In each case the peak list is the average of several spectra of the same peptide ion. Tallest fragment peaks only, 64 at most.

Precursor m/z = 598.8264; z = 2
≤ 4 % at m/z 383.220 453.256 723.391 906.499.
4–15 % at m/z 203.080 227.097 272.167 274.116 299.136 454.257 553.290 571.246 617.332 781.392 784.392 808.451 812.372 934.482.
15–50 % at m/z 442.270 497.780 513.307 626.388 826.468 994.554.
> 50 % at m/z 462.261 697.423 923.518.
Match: AMAPEALAGLPR
Assignment confidence: 99%
Runners-up: none
Theoretical neutral mass: 1195.6383 Da
Cleavages seen: 8 of 11
Peaks accounted for: y9+ (923.518), y9++ (462.261), y7+ (697.423), y5+ (513.307), y8+ (826.468), y6+ (626.388), y10+ (994.554), y4+ (442.270), y10++ (497.780), b3+ (274.116), b2+ (203.080), y2+ (272.167), b6+ (571.246), y8-H2O+ (808.451), internal PE (227.097), y9-H2O++ (453.256), y9-NH3+ (906.499)

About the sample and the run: Source species: Zea mays. Ions fragmented via CID.